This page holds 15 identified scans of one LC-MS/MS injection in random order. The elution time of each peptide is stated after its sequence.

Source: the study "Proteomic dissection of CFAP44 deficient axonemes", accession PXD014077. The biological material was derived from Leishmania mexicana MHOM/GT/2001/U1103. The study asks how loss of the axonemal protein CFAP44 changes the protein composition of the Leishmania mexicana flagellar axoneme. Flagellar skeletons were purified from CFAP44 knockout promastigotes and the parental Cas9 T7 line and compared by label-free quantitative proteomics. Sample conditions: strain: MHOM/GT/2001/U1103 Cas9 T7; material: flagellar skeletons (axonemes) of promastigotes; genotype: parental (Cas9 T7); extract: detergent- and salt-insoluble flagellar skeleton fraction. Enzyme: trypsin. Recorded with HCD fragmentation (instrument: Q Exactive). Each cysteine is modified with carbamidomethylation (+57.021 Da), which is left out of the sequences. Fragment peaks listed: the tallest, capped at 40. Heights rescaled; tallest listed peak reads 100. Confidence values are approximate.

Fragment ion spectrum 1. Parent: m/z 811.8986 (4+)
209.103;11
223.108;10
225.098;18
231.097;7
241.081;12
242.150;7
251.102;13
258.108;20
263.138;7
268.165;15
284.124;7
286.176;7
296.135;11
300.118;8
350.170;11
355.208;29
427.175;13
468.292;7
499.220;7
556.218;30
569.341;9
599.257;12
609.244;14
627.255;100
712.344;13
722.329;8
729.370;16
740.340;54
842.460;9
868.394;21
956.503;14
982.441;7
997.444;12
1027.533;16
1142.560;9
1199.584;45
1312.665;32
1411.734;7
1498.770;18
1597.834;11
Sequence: HSAMEAIQEATESYVVSVLGDANLCTIHAK
Confidence: confident, 99%
Annotation:
209.103;11 (internal-HA)
223.108;10 (internal-SY-CO)
225.098;18 (b2)
231.097;7 (internal-TE)
241.081;12 (n/a)
242.150;7 (internal-IQ)
251.102;13 (internal-SY)
258.108;20 (internal-QE)
263.138;7 (internal-YV)
268.165;15 (internal-VVS-H2O)
284.124;7 (n/a)
286.176;7 (internal-VVS)
296.135;11 (b3)
300.118;8 (n/a)
350.170;11 (internal-SYV)
355.208;29 (y3)
427.175;13 (b4)
468.292;7 (y4)
499.220;7 (b9²⁺)
556.218;30 (b5)
569.341;9 (y5)
599.257;12 (a6)
609.244;14 (b6-H2O)
627.255;100 (b6)
712.344;13 (y6-NH3)
722.329;8 (b7-H2O)
729.370;16 (y6)
740.340;54 (b7)
842.460;9 (y7)
868.394;21 (b8)
956.503;14 (y8)
982.441;7 (n/a)
997.444;12 (b9)
1027.533;16 (y9)
1142.560;9 (y10)
1199.584;45 (y11)
1312.665;32 (y12)
1411.734;7 (y13)
1498.770;18 (y14)
1597.834;11 (y15)
tR = 72.8 min

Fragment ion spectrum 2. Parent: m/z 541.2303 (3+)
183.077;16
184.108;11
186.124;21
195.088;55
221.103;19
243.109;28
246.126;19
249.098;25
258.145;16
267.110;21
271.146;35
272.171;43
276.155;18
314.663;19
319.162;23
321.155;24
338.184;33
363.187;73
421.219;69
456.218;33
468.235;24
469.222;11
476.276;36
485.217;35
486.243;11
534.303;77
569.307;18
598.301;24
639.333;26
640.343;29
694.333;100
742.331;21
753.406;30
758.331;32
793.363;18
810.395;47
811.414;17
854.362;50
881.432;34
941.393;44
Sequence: HGKYMSCCLM[Oxidation]YR
Confidence: confident, 98%
Annotation:
183.077;16 (n/a)
184.108;11 (n/a)
186.124;21 (n/a)
195.088;55 (b2)
221.103;19 (n/a)
243.109;28 (y3²⁺)
246.126;19 (n/a)
249.098;25 (n/a)
258.145;16 (n/a)
267.110;21 (n/a)
271.146;35 (n/a)
272.171;43 (n/a)
276.155;18 (n/a)
314.663;19 (n/a)
319.162;23 (n/a)
321.155;24 (y2-NH3)
338.184;33 (y2)
363.187;73 (n/a)
421.219;69 (y3-CH4SO)
456.218;33 (n/a)
468.235;24 (b4-H2O)
469.222;11 (b4-NH3)
476.276;36 (n/a)
485.217;35 (y3)
486.243;11 (b4)
534.303;77 (y4-CH4SO)
569.307;18 (n/a)
598.301;24 (y4)
639.333;26 (n/a)
640.343;29 (n/a)
694.333;100 (y5-CH4SO)
742.331;21 (n/a)
753.406;30 (n/a)
758.331;32 (y5)
793.363;18 (n/a)
810.395;47 (n/a)
811.414;17 (n/a)
854.362;50 (y6-CH4SO)
881.432;34 (n/a)
941.393;44 (y7-CH4SO)
Another precursor seems to contribute: EAAGNYLSEK (2+, m/z 541.26): y2 276.155, y3 363.187, y5 639.333, y7 810.395, y8 881.432
tR = 24.8 min

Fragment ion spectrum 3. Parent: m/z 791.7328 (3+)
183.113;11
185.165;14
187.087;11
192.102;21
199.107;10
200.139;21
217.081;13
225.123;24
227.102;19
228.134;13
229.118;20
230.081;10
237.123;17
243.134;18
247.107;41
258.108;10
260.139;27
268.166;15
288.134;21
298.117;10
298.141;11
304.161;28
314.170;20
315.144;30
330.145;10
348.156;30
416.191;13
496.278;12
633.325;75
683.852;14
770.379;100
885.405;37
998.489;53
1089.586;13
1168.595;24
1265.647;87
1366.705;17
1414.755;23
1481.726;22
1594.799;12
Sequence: YTTWQVIDTPGILDHSLEER
Confidence: confident, 99%
Annotation:
183.113;11 (n/a)
185.165;14 (n/a)
187.087;11 (n/a)
192.102;21 (n/a)
199.107;10 (internal-TP)
200.139;21 (internal-QV-CO)
217.081;13 (internal-DT)
225.123;24 (internal-LE-H2O)
227.102;19 (n/a)
228.134;13 (internal-QV)
229.118;20 (internal-ID)
230.081;10 (n/a)
237.123;17 (a2)
243.134;18 (internal-LE)
247.107;41 (b2-H2O)
258.108;10 (n/a)
260.139;27 (internal-TW-CO)
268.166;15 (internal-PGI)
288.134;21 (internal-TW)
298.117;10 (n/a)
298.141;11 (n/a)
304.161;28 (y2)
314.170;20 (n/a)
315.144;30 (internal-WQ)
330.145;10 (n/a)
348.156;30 (b3-H2O)
416.191;13 (internal-TWQ)
496.278;12 (internal-PGILD)
633.325;75 (y5)
683.852;14 (y12²⁺)
770.379;100 (y6)
885.405;37 (y7)
998.489;53 (y8)
1089.586;13 (n/a)
1168.595;24 (y10)
1265.647;87 (y11)
1366.705;17 (y12)
1414.755;23 (n/a)
1481.726;22 (y13)
1594.799;12 (y14)
tR = 67.1 min

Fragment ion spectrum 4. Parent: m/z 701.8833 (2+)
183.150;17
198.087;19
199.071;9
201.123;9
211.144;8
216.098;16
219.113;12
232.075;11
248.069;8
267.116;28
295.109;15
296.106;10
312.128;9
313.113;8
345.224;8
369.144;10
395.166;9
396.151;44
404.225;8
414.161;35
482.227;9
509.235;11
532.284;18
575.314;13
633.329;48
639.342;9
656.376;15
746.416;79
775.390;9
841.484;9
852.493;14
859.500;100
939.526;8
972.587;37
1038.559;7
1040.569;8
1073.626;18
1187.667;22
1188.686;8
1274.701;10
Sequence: QSNTLLLTQAASR
Confidence: confident, 99%
Annotation:
183.150;17 (n/a)
198.087;19 (b2-H2O)
199.071;9 (b2-NH3)
201.123;9 (n/a)
211.144;8 (n/a)
216.098;16 (b2)
219.113;12 (n/a)
232.075;11 (n/a)
248.069;8 (n/a)
267.116;28 (n/a)
295.109;15 (n/a)
296.106;10 (n/a)
312.128;9 (b3-H2O)
313.113;8 (b3-NH3)
345.224;8 (n/a)
369.144;10 (n/a)
395.166;9 (n/a)
396.151;44 (n/a)
404.225;8 (y4)
414.161;35 (b4-NH3)
482.227;9 (n/a)
509.235;11 (n/a)
532.284;18 (y5)
575.314;13 (n/a)
633.329;48 (y6)
639.342;9 (b6-H2O)
656.376;15 (n/a)
746.416;79 (y7)
775.390;9 (n/a)
841.484;9 (y8-H2O)
852.493;14 (n/a)
859.500;100 (y8)
939.526;8 (n/a)
972.587;37 (y9)
1038.559;7 (n/a)
1040.569;8 (n/a)
1073.626;18 (y10)
1187.667;22 (y11)
1188.686;8 (n/a)
1274.701;10 (y12)
tR = 41.1 min

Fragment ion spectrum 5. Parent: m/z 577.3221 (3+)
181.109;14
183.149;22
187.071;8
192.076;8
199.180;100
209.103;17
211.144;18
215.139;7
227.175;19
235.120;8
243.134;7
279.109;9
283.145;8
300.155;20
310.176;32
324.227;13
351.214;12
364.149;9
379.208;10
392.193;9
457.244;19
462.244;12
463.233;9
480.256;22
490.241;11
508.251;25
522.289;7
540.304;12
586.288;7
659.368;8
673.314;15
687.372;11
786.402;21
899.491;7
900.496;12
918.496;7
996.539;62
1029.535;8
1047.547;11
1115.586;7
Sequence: LIEGIAHPILSEFYK
Confidence: confident, 99%
Annotation:
181.109;14 (internal-AH-CO)
183.149;22 (internal-PI-CO)
187.071;8 (internal-EG)
192.076;8 (n/a)
199.180;100 (a2)
209.103;17 (internal-AH)
211.144;18 (internal-PI)
215.139;7 (internal-IE-CO)
227.175;19 (b2)
235.120;8 (internal-HP)
243.134;7 (internal-IE)
279.109;9 (n/a)
283.145;8 (n/a)
300.155;20 (internal-IEG)
310.176;32 (y2)
324.227;13 (internal-PIL)
351.214;12 (n/a)
364.149;9 (internal-SEF)
379.208;10 (internal-GIAH)
392.193;9 (n/a)
457.244;19 (y3)
462.244;12 (n/a)
463.233;9 (n/a)
480.256;22 (n/a)
490.241;11 (n/a)
508.251;25 (n/a)
522.289;7 (n/a)
540.304;12 (internal-PILSE)
586.288;7 (y4)
659.368;8 (y11²⁺)
673.314;15 (y5)
687.372;11 (internal-PILSEF)
786.402;21 (y6)
899.491;7 (y7)
900.496;12 (n/a)
918.496;7 (n/a)
996.539;62 (y8)
1029.535;8 (n/a)
1047.547;11 (n/a)
1115.586;7 (y9-H2O)
tR = 63.3 min

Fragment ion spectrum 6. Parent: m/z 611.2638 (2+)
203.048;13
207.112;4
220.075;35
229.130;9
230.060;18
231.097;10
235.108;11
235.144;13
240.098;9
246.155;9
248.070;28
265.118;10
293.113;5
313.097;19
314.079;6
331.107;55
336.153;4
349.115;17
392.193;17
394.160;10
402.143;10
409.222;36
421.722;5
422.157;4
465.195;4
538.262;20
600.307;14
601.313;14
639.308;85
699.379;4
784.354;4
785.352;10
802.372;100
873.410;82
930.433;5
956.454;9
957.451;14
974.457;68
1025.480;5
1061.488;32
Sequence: CSTAYTEYAR
Confidence: confident, 99%
Annotation:
203.048;13 (n/a)
207.112;4 (internal-AY-CO)
220.075;35 (a2)
229.130;9 (y2-NH3)
230.060;18 (b2-H2O)
231.097;10 (internal-TE)
235.108;11 (internal-AY)
235.144;13 (n/a)
240.098;9 (n/a)
246.155;9 (y2)
248.070;28 (b2)
265.118;10 (internal-YT)
293.113;5 (internal-EY)
313.097;19 (n/a)
314.079;6 (n/a)
331.107;55 (b3-H2O)
336.153;4 (internal-TAY)
349.115;17 (b3)
392.193;17 (y3-NH3)
394.160;10 (internal-YTE)
402.143;10 (b4-H2O)
409.222;36 (y3)
421.722;5 (n/a)
422.157;4 (n/a)
465.195;4 (internal-AYTE)
538.262;20 (y4)
600.307;14 (n/a)
601.313;14 (n/a)
639.308;85 (y5)
699.379;4 (n/a)
784.354;4 (y6-H2O)
785.352;10 (y6-NH3)
802.372;100 (y6)
873.410;82 (y7)
930.433;5 (n/a)
956.454;9 (y8-H2O)
957.451;14 (n/a)
974.457;68 (y8)
1025.480;5 (n/a)
1061.488;32 (y9)
tR = 25.2 min

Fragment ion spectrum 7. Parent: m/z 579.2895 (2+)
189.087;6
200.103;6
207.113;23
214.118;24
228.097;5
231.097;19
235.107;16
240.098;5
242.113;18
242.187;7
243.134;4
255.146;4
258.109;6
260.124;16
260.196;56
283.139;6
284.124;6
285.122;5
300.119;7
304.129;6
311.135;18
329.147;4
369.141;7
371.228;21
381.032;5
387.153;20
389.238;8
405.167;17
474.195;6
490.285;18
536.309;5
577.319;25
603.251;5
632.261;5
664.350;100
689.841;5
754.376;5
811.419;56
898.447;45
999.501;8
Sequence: TGTSFSSTELK
Confidence: confident, 99%
Annotation:
189.087;6 (internal-TS)
200.103;6 (n/a)
207.113;23 (internal-SF-CO)
214.118;24 (n/a)
228.097;5 (n/a)
231.097;19 (internal-TE)
235.107;16 (internal-SF)
240.098;5 (n/a)
242.113;18 (b3-H2O)
242.187;7 (y2-H2O)
243.134;4 (internal-EL)
255.146;4 (n/a)
258.109;6 (n/a)
260.124;16 (b3)
260.196;56 (y2)
283.139;6 (n/a)
284.124;6 (n/a)
285.122;5 (n/a)
300.119;7 (n/a)
304.129;6 (n/a)
311.135;18 (n/a)
329.147;4 (b4-H2O)
369.141;7 (n/a)
371.228;21 (y3-H2O)
381.032;5 (n/a)
387.153;20 (n/a)
389.238;8 (y3)
405.167;17 (n/a)
474.195;6 (n/a)
490.285;18 (y4)
536.309;5 (n/a)
577.319;25 (y5)
603.251;5 (n/a)
632.261;5 (n/a)
664.350;100 (y6)
689.841;5 (n/a)
754.376;5 (n/a)
811.419;56 (y7)
898.447;45 (y8)
999.501;8 (y9)
tR = 30.1 min

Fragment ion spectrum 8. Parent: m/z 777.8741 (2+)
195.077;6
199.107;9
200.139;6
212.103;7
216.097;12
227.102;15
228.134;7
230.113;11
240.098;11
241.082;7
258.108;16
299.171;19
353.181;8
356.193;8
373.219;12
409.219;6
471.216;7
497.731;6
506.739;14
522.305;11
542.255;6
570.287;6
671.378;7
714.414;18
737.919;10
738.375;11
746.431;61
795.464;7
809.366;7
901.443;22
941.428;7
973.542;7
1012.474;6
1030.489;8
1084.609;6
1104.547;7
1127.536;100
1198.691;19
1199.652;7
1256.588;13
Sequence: AVQEPEYSELYAR
Confidence: confident, 99%
Annotation:
195.077;6 (n/a)
199.107;9 (n/a)
200.139;6 (n/a)
212.103;7 (n/a)
216.097;12 (n/a)
227.102;15 (n/a)
228.134;7 (n/a)
230.113;11 (n/a)
240.098;11 (n/a)
241.082;7 (n/a)
258.108;16 (n/a)
299.171;19 (b3)
353.181;8 (n/a)
356.193;8 (n/a)
373.219;12 (n/a)
409.219;6 (y3)
471.216;7 (n/a)
497.731;6 (n/a)
506.739;14 (y8-H2O²⁺)
522.305;11 (y4)
542.255;6 (n/a)
570.287;6 (n/a)
671.378;7 (n/a)
714.414;18 (n/a)
737.919;10 (n/a)
738.375;11 (y6)
746.431;61 (n/a)
795.464;7 (n/a)
809.366;7 (n/a)
901.443;22 (y7)
941.428;7 (n/a)
973.542;7 (n/a)
1012.474;6 (y8-H2O)
1030.489;8 (y8)
1084.609;6 (n/a)
1104.547;7 (n/a)
1127.536;100 (y9)
1198.691;19 (n/a)
1199.652;7 (n/a)
1256.588;13 (y10)
tR = 42.3 min

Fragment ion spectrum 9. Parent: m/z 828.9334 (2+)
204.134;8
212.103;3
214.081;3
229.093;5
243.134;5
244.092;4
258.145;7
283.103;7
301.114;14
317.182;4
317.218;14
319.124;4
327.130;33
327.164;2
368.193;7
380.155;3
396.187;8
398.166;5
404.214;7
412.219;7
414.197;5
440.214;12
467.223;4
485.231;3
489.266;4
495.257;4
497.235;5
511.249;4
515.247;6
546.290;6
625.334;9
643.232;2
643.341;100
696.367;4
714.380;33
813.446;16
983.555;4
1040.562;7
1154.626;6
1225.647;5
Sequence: SSSGLANGGIVAPGGDIGK
Confidence: confident, 99%
Annotation:
204.134;8 (y2)
212.103;3 (internal-PGG)
214.081;3 (n/a)
229.093;5 (internal-NGG)
243.134;5 (n/a)
244.092;4 (b3-H2O)
258.145;7 (internal-SGL)
283.103;7 (n/a)
301.114;14 (b4-H2O)
317.182;4 (n/a)
317.218;14 (y3)
319.124;4 (b4)
327.130;33 (internal-PGGD)
327.164;2 (n/a)
368.193;7 (n/a)
380.155;3 (n/a)
396.187;8 (n/a)
398.166;5 (n/a)
404.214;7 (n/a)
412.219;7 (n/a)
414.197;5 (b5-H2O)
440.214;12 (internal-PGGDI)
467.223;4 (n/a)
485.231;3 (b6-H2O)
489.266;4 (y5)
495.257;4 (n/a)
497.235;5 (internal-PGGDIG)
511.249;4 (n/a)
515.247;6 (n/a)
546.290;6 (y6)
625.334;9 (y7-H2O)
643.232;2 (n/a)
643.341;100 (y7)
696.367;4 (y8-H2O)
714.380;33 (y8)
813.446;16 (y9)
983.555;4 (y11)
1040.562;7 (y12)
1154.626;6 (y13)
1225.647;5 (y14)
tR = 41.4 min

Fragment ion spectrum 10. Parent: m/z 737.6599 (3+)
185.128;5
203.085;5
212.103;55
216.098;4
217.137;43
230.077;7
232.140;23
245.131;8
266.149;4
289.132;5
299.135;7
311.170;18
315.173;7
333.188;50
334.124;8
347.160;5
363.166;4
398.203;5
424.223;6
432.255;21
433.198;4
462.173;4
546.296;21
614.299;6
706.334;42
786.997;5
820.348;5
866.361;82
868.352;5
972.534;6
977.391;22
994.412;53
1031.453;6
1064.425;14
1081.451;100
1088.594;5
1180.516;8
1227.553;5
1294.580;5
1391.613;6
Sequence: IMNDTSASPNVSQCCNVTGR
Confidence: confident, 99%
Annotation:
185.128;5 (n/a)
203.085;5 (n/a)
212.103;55 (internal-PN)
216.098;4 (internal-SQ)
217.137;43 (a2)
230.077;7 (internal-ND)
232.140;23 (y2)
245.131;8 (b2)
266.149;4 (n/a)
289.132;5 (n/a)
299.135;7 (internal-SPN)
311.170;18 (internal-PNV)
315.173;7 (y3-H2O)
333.188;50 (y3)
334.124;8 (n/a)
347.160;5 (n/a)
363.166;4 (n/a)
398.203;5 (internal-SPNV)
424.223;6 (n/a)
432.255;21 (y4)
433.198;4 (n/a)
462.173;4 (n/a)
546.296;21 (y5)
614.299;6 (n/a)
706.334;42 (y6)
786.997;5 (n/a)
820.348;5 (b8)
866.361;82 (y7)
868.352;5 (n/a)
972.534;6 (n/a)
977.391;22 (y8-NH3)
994.412;53 (y8)
1031.453;6 (b10)
1064.425;14 (y9-NH3)
1081.451;100 (y9)
1088.594;5 (n/a)
1180.516;8 (y10)
1227.553;5 (n/a)
1294.580;5 (n/a)
1391.613;6 (y12)
tR = 30.1 min

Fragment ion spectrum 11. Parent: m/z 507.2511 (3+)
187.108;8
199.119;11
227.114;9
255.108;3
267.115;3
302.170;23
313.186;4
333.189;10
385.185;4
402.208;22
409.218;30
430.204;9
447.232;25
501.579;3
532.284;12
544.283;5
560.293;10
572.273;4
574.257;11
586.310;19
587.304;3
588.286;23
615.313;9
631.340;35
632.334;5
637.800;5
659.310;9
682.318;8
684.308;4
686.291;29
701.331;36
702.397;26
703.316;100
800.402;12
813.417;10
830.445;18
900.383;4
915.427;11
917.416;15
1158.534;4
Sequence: RSTGWDVDRNSAR
Confidence: confident, 99%
Annotation:
187.108;8 (n/a)
199.119;11 (n/a)
227.114;9 (b2-NH3)
255.108;3 (n/a)
267.115;3 (n/a)
302.170;23 (y5²⁺)
313.186;4 (n/a)
333.189;10 (y3)
385.185;4 (b4-NH3)
402.208;22 (b4)
409.218;30 (y7²⁺)
430.204;9 (y4-NH3)
447.232;25 (y4)
501.579;3 (p-NH3³⁺)
532.284;12 (n/a)
544.283;5 (n/a)
560.293;10 (a5)
572.273;4 (n/a)
574.257;11 (n/a)
586.310;19 (y5-NH3)
587.304;3 (n/a)
588.286;23 (b5)
615.313;9 (n/a)
631.340;35 (n/a)
632.334;5 (n/a)
637.800;5 (b11²⁺)
659.310;9 (n/a)
682.318;8 (y12²⁺)
684.308;4 (n/a)
686.291;29 (b6-NH3)
701.331;36 (y6-NH3)
702.397;26 (n/a)
703.316;100 (b6)
800.402;12 (y7-NH3)
813.417;10 (n/a)
830.445;18 (n/a)
900.383;4 (b8-NH3)
915.427;11 (y8-NH3)
917.416;15 (b8)
1158.534;4 (y10-NH3)
tR = 19.4 min

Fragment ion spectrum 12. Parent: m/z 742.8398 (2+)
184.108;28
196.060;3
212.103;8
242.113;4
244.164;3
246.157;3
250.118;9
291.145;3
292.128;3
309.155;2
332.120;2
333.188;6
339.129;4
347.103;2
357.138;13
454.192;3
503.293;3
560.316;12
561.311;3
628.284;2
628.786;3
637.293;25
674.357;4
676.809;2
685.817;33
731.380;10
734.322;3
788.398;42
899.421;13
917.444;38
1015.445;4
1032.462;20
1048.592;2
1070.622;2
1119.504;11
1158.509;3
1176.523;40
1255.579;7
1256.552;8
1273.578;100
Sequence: NPPGSDEGGNGGLSAR
Confidence: confident, 99%
Annotation:
184.108;28 (a2)
196.060;3 (n/a)
212.103;8 (b2)
242.113;4 (internal-PGS)
244.164;3 (n/a)
246.157;3 (y2)
250.118;9 (n/a)
291.145;3 (b3-H2O)
292.128;3 (b3-NH3)
309.155;2 (b3)
332.120;2 (n/a)
333.188;6 (y3)
339.129;4 (n/a)
347.103;2 (n/a)
357.138;13 (internal-PGSD)
454.192;3 (internal-PPGSD)
503.293;3 (y5)
560.316;12 (y6)
561.311;3 (n/a)
628.284;2 (y14-H2O²⁺)
628.786;3 (y14-H2O²⁺ isotope)
637.293;25 (y14²⁺)
674.357;4 (y7)
676.809;2 (y15-H2O²⁺)
685.817;33 (y15²⁺)
731.380;10 (y8)
734.322;3 (p-NH3²⁺)
788.398;42 (y9)
899.421;13 (n/a)
917.444;38 (y10)
1015.445;4 (y11-NH3)
1032.462;20 (y11)
1048.592;2 (n/a)
1070.622;2 (n/a)
1119.504;11 (y12)
1158.509;3 (y13-H2O)
1176.523;40 (y13)
1255.579;7 (n/a)
1256.552;8 (y14-NH3)
1273.578;100 (y14)
tR = 19.3 min

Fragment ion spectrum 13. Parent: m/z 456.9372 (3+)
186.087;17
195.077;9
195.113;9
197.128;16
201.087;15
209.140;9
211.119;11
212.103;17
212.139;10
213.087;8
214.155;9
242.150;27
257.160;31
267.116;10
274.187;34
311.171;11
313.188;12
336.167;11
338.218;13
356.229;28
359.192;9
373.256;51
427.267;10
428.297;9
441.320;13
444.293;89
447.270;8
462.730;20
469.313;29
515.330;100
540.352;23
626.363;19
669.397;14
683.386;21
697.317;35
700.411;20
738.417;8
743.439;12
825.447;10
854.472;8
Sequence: KVQIAEGQAAVVR
Confidence: confident, 99%
Annotation:
186.087;17 (internal-GQ)
195.077;9 (n/a)
195.113;9 (n/a)
197.128;16 (n/a)
201.087;15 (internal-AE)
209.140;9 (n/a)
211.119;11 (n/a)
212.103;17 (n/a)
212.139;10 (n/a)
213.087;8 (n/a)
214.155;9 (internal-QI-CO)
242.150;27 (internal-QI)
257.160;31 (y2-NH3)
267.116;10 (n/a)
274.187;34 (y2)
311.171;11 (n/a)
313.188;12 (internal-QIA)
336.167;11 (n/a)
338.218;13 (b3-H2O)
356.229;28 (b3)
359.192;9 (n/a)
373.256;51 (y3)
427.267;10 (y4-NH3)
428.297;9 (n/a)
441.320;13 (a4)
444.293;89 (y4)
447.270;8 (n/a)
462.730;20 (n/a)
469.313;29 (b4)
515.330;100 (y5)
540.352;23 (b5)
626.363;19 (y6-NH3)
669.397;14 (b6)
683.386;21 (y7-NH3)
697.317;35 (n/a)
700.411;20 (y7)
738.417;8 (n/a)
743.439;12 (n/a)
825.447;10 (n/a)
854.472;8 (b8)
tR = 26.5 min

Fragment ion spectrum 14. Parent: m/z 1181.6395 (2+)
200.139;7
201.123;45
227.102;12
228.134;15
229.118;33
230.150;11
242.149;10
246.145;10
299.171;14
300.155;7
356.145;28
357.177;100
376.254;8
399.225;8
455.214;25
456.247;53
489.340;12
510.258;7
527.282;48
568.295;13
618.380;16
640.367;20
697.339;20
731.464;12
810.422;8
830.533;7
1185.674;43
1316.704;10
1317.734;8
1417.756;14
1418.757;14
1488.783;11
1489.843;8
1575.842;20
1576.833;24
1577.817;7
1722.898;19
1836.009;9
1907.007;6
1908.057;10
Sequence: DIQVALFSATMPEEVLELTKK
Confidence: confident, 99%
Annotation:
200.139;7 (internal-QV-CO)
201.123;45 (a2)
227.102;12 (internal-PE)
228.134;15 (internal-QV)
229.118;33 (b2)
230.150;11 (internal-TK)
242.149;10 (internal-IQ)
246.145;10 (n/a)
299.171;14 (internal-QVA)
300.155;7 (n/a)
356.145;28 (internal-PEE)
357.177;100 (b3)
376.254;8 (y3)
399.225;8 (n/a)
455.214;25 (internal-PEEV)
456.247;53 (b4)
489.340;12 (y4)
510.258;7 (b5-NH3)
527.282;48 (b5)
568.295;13 (internal-PEEVL)
618.380;16 (y5)
640.367;20 (b6)
697.339;20 (internal-PEEVLE)
731.464;12 (y6)
810.422;8 (n/a)
830.533;7 (y7)
1185.674;43 (y10)
1316.704;10 (y11)
1317.734;8 (n/a)
1417.756;14 (y12)
1418.757;14 (y12 isotope)
1488.783;11 (y13)
1489.843;8 (n/a)
1575.842;20 (y14)
1576.833;24 (y14 isotope)
1577.817;7 (n/a)
1722.898;19 (y15)
1836.009;9 (y16)
1907.007;6 (y17)
1908.057;10 (n/a)
tR = 72.6 min

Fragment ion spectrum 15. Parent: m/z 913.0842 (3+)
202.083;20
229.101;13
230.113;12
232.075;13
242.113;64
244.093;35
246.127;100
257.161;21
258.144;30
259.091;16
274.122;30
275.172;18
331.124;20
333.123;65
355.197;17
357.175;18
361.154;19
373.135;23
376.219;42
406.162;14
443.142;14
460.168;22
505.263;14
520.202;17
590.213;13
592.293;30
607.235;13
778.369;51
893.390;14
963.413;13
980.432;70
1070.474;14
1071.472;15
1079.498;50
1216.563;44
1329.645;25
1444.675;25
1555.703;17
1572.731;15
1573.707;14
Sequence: TACLSNEEFIQDLHVSDWSETQK
Confidence: confident, 99%
Annotation:
202.083;20 (internal-SN)
229.101;13 (n/a)
230.113;12 (internal-TQ)
232.075;13 (internal-AC)
242.113;64 (n/a)
244.093;35 (internal-NE)
246.127;100 (internal-CL-CO)
257.161;21 (y2-H2O)
258.144;30 (y2-NH3)
259.091;16 (internal-EE)
274.122;30 (internal-CL)
275.172;18 (y2)
331.124;20 (internal-SNE)
333.123;65 (b3)
355.197;17 (n/a)
357.175;18 (internal-IQD)
361.154;19 (internal-CLS)
373.135;23 (internal-NEE)
376.219;42 (y3)
406.162;14 (internal-EEF)
443.142;14 (n/a)
460.168;22 (internal-SNEE)
505.263;14 (y4)
520.202;17 (internal-NEEF)
590.213;13 (n/a)
592.293;30 (y5)
607.235;13 (n/a)
778.369;51 (y6)
893.390;14 (y7)
963.413;13 (y8-NH3)
980.432;70 (y8)
1070.474;14 (n/a)
1071.472;15 (n/a)
1079.498;50 (y9)
1216.563;44 (y10)
1329.645;25 (y11)
1444.675;25 (y12)
1555.703;17 (y13-NH3)
1572.731;15 (y13)
1573.707;14 (n/a)
tR = 61.3 min